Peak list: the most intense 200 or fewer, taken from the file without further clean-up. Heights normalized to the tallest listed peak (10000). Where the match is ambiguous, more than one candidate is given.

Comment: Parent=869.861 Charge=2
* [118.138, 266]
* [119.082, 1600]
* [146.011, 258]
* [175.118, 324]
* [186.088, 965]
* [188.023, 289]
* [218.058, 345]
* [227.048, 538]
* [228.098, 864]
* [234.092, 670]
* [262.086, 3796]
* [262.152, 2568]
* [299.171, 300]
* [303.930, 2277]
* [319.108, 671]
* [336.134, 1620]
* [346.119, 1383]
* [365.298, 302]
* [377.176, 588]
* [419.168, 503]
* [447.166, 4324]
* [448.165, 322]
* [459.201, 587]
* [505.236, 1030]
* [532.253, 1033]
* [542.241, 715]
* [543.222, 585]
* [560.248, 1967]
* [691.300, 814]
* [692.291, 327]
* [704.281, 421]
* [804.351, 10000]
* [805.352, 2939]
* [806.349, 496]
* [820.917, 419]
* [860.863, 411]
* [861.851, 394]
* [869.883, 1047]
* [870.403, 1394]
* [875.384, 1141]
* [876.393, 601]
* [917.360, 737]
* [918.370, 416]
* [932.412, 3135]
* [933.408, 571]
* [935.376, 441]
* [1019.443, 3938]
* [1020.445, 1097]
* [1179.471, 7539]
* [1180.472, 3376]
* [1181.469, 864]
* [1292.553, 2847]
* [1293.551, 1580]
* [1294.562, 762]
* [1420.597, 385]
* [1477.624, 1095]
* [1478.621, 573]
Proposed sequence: TC[+57.0215]GQIC[+57.0215]SGAP[+15.9949]GEQDSR
Confidence: probable, 90%
Modifications: carbamidomethylation on C2, carbamidomethylation on C6 and oxidation on P10
Calculated monoisotopic mass: 1737.7046 Da
Matched intensity: 85%
Bonds covered: 13 of 15
Source protein: EMILIN-1 (Emilin1, Q99K41)
Organism: Mus musculus
Precursor neutral mass: 1737.707 Da
Matched peaks: y1 (175.118), GQ internal (186.088), C[+57.0215]G internal (218.058), a2 (234.092), b2 (262.086), y2 (262.152), GQI internal (299.171), b3 (319.108), C[+57.0215]GQ internal (346.119), y3 (377.176), a4 (419.168), b4 (447.166), b4 M+1 (448.165), C[+57.0215]GQI internal (459.201), y4 (505.236), a5 (532.253), b5-H2O (542.241), b5-NH3 (543.222), b5 (560.248), y6 (691.300), y7 (804.351), y7 M+1 (805.352), y7 M+2 (806.349), parent-H2O 2+ (860.863), y8 (875.384), y8 M+1 (876.393), b9-H2O (917.360), b9-H2O M+1 (918.370), y9 (932.412), y9 M+1 (933.408), b9 (935.376), y10 (1019.443), y10 M+1 (1020.445), y11 (1179.471), y11 M+1 (1180.472), y11 M+2 (1181.469), y12 (1292.553), y12 M+1 (1293.551), y12 M+2 (1294.562), y13 (1420.597), y14 (1477.624), y14 M+1 (1478.621)

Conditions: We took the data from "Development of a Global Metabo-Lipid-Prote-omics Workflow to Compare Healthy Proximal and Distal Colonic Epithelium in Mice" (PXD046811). Sample: Mus musculus. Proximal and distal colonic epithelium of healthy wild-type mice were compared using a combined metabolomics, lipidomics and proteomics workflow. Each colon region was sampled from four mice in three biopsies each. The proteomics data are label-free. Protease: trypsin. Setup: Q Exactive HF-X, HCD.